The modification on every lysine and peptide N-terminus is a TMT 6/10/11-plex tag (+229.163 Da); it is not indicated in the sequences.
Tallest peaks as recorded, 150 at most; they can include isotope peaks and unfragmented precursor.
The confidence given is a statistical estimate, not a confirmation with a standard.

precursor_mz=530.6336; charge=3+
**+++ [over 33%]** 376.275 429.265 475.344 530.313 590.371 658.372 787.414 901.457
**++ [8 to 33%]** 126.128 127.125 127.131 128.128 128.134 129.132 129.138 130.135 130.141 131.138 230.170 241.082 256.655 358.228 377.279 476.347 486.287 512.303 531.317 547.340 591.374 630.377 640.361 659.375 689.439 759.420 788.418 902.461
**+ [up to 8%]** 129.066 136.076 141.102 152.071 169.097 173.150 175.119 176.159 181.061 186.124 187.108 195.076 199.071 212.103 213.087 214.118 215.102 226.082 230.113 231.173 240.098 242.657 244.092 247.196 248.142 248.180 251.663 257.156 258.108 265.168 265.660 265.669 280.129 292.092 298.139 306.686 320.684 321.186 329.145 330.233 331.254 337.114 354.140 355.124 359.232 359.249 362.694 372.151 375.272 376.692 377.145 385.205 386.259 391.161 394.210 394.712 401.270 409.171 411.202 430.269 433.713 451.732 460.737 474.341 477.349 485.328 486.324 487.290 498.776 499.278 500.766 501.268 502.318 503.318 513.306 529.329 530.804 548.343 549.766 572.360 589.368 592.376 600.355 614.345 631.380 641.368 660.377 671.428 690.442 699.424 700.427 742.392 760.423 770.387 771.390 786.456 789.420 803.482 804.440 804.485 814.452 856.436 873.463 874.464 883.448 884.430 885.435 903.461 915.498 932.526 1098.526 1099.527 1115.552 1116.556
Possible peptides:
- QATQENVDVK (99%)
Elemental formula: C62[13C]8H118N16[15N]2O23
Mass error: -2.3 ppm
Intensity explained: 78%
Bonds covered: 8 of 9
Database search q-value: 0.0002
Annotated peaks:
376.275 y(1)
475.344 y(2)
590.371 y(3)
689.439 y(4)
803.482 y(5)
932.526 y(6)
358.228 b(1)
429.265 b(2)
658.372 b(4)
787.414 b(5)
901.457 b(6)
1115.552 b(8)
359.249 y(1)-NH3
572.360 y(3)-H2O
671.428 y(4)-H2O
786.456 y(5)-NH3
915.498 y(6)-NH3
512.303 b(3)-H2O
640.361 b(4)-H2O
770.387 b(5)-NH3
883.448 b(6)-H2O
884.430 b(6)-NH3
1098.526 b(8)-NH3
330.233 a(1)
401.270 a(2)
502.318 a(3)
630.377 a(4)
759.420 a(5)
873.463 a(6)
186.124 int NV-CO
187.108 int VD-CO
212.103 int TQ-H2O
214.118 int NV
215.102 int VD
226.082 int EN-H2O
230.113 int TQ
240.098 int QE-H2O
244.092 int EN
258.108 int QE
329.145 int NVD
354.140 int QEN-H2O
372.151 int QEN
230.170 intact tag
126.128 reporter
127.125 reporter
127.131 reporter
128.128 reporter
128.134 reporter
129.132 reporter
129.138 reporter
130.135 reporter
130.141 reporter
131.138 reporter
231.173 intact tag+i
359.232 b(1)+i
377.279 y(1)+i
430.269 b(2)+i
476.347 y(2)+i
477.349 y(2)+2i
503.318 a(3)+i
513.306 b(3)-H2O+i
591.374 y(3)+i
592.376 y(3)+2i
631.380 a(4)+i
641.368 b(4)-H2O+i
659.375 b(4)+i
660.377 b(4)+2i
690.442 y(4)+i
760.423 a(5)+i
771.390 b(5)-NH3+i
788.418 b(5)+i
789.420 b(5)+2i
804.485 y(5)+i
874.464 a(6)+i
885.435 b(6)-NH3+i
902.461 b(6)+i
903.461 b(6)+2i
1099.527 b(8)-NH3+i
1116.556 b(8)+i

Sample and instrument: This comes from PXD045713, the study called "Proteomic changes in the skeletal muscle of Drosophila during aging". The sample originates from Drosophila melanogaster. Recorded for this sample: run type: fraction series; strain: w1118; material: thorax (skeletal muscle), male; mixed conditions: age 1 week and 8 weeks; fraction: 2. Proteolytic enzyme: trypsin. Data were collected with HCD fragmentation on Orbitrap Fusion.